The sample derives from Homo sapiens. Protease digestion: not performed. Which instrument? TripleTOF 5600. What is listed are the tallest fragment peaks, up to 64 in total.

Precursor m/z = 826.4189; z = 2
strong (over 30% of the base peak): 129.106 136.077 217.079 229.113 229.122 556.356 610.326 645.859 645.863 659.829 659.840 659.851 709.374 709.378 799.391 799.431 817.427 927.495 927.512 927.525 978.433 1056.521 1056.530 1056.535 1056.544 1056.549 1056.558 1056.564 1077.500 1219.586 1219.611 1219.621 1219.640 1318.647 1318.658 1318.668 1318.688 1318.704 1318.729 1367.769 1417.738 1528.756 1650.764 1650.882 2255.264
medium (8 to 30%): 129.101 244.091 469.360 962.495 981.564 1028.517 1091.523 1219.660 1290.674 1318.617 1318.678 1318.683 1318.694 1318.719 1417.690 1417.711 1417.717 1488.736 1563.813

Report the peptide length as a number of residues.
Residue count: 15.

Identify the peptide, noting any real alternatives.
KIKWGDAGAEYVVES - confident, 99%

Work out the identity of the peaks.
b4 at 556.356, b7 at 799.431, b9 at 927.512, b10 at 1056.549, b11 at 1219.611, b12 at 1318.678, b12^2+ at 659.840, b13 at 1417.738, b13^2+ at 709.378, y2-18 at 217.079, b14-18 at 1528.756, p-18^2+ at 817.427, GDA internal at 244.091, imm Y at 136.077

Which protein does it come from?
Glyceraldehyde-3-phosphate dehydrogenase (GAPDH, P04406), residues 84 to 98.

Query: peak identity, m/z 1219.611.
The ion at m/z 1219.611 is b11, corresponding to the first 11 residues (KIKWGDAGAEY), charge 1+.